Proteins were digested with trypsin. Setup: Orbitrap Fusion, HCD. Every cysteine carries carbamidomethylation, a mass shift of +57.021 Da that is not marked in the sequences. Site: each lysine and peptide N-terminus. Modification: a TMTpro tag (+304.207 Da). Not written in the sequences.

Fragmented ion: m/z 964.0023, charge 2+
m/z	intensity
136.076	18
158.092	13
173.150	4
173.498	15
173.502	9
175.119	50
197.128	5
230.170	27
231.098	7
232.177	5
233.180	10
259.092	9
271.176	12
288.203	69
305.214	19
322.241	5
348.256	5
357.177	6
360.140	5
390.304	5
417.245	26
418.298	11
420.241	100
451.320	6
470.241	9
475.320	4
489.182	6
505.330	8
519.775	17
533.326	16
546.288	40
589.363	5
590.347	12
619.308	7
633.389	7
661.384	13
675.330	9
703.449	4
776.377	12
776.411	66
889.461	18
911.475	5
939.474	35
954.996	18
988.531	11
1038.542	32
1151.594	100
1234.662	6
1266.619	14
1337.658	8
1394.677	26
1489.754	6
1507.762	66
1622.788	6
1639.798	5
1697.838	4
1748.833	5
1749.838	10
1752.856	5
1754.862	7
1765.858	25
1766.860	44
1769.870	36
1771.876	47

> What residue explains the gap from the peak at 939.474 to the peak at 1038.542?
The two peaks differ by 99.068; this matches valine (V), residue mass 99.068.

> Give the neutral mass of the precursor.
The neutral mass is 1925.990 Da, from (m/z − 1.00728) × 2.

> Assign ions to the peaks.
m/z 175.119: y1
m/z 288.203: y2
m/z 417.245: y3
m/z 546.288: y4
m/z 675.330: y5
m/z 776.377: y6
m/z 889.461: y7
m/z 988.531: y8
m/z 1151.594: y9
m/z 1266.619: y10
m/z 1337.658: y11
m/z 1394.677: y12
m/z 1507.762: y13
m/z 420.241: b1
m/z 533.326: b2
m/z 590.347: b3
m/z 661.384: b4
m/z 776.411: b5
m/z 939.474: b6
m/z 1038.542: b7
m/z 1639.798: b12
m/z 158.092: y1-NH3
m/z 271.176: y2-NH3
m/z 1489.754: y13-H2O
m/z 1234.662: b9-H2O
m/z 505.330: a2
m/z 633.389: a4
m/z 911.475: a6
m/z 954.996: prec-H2O++
m/z 231.098: int(TE)
m/z 259.092: int(EE)
m/z 357.177: int(LGAD)
m/z 360.140: int(TEE)
m/z 489.182: int(TEEE)
m/z 136.076: imm. Y
m/z 305.214: intact tag

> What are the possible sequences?
1) DLGADYVLTEEELR (prob. 99%)

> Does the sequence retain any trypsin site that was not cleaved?
Count: 0.

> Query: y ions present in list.
y1, y2, y3, y4, y5, y6, y7, y8, y9, y10, y11, y12 and y13.

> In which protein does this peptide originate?
Enoyl-[acyl-carrier-protein] reductase, mitochondrial (Mecr, Q9Z311), residues 230 to 243.

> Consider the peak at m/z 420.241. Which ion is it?
Peak at m/z 420.241, assigned b1: the first residue (D), charge 1+.